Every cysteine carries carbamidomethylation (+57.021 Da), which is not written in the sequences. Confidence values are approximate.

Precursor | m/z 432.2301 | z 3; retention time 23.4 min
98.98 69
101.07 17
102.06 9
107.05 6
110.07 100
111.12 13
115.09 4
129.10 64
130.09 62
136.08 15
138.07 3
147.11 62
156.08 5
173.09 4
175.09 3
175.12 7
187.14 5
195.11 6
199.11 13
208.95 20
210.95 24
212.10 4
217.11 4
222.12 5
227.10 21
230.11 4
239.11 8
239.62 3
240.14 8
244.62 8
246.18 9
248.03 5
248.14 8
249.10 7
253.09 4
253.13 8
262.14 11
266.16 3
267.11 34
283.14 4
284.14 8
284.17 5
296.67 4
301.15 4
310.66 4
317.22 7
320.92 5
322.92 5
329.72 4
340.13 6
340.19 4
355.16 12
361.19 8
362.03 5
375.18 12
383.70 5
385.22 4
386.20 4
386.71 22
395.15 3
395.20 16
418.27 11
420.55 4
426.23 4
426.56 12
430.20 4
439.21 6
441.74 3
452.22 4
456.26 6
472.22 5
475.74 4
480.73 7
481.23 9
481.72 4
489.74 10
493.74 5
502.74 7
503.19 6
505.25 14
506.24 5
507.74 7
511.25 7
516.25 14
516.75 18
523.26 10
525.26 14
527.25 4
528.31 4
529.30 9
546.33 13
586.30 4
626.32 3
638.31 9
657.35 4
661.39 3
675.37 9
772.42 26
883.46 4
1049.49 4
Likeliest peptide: HEKQPEQTAVK
Est. probability: 99%
Other possibilities: n/a
Modifications: none; Theoretical neutral mass: 1293.6677 Da; Share of listed intensity explained: 63%; Precursor neutral mass: 1293.668 Da; Stretches of unproven order: H1-E2
Peak identities: 110.07: immonium H; 129.10: y1-H2O; 130.09: y1-NH3; 147.11: y1; 267.11: b2; 772.42: y7; 386.71: y7²⁺; 227.10: int PE; 101.07: immonium Q; 395.20: b3; 505.25: b4-H2O; 516.25: b9-H2O²⁺; 525.26: b9²⁺; 546.33: y5; 199.11: int PE-CO; 355.16: int QPE; 426.56: precursor-NH3³⁺; 375.18: b6²⁺; 418.27: y4; 262.14: b4²⁺; 489.74: b8²⁺; 523.26: b4; 675.37: y6; 246.18: y2; 102.06: immonium E; 529.30: y5-NH3; 253.13: b4-H2O²⁺; 239.11: a2; 249.10: b2-H2O; 480.73: b8-H2O²⁺; 317.22: y3; 439.21: b7²⁺; 212.10: int QT-H2O; 426.23: precursor-H2O³⁺; 173.09: int TA; 310.66: b5²⁺; 883.46: y8-NH3; 230.11: int QT; 527.25: int PEQTA; 283.14: int QTA-H2O; 657.35: y6-H2O; 528.31: y5-H2O; 386.20: int EKQ; 301.15: int QTA; 441.74: y8-H2O²⁺; 626.32: int PEQTAV

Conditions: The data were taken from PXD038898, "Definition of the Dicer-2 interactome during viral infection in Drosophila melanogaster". Derived from Drosophila melanogaster. Conditions of this sample: material: whole adult flies; extract: anti-GFP immunoprecipitate. The peptides result from digestion with trypsin. Instrument of acquisition: Q Exactive.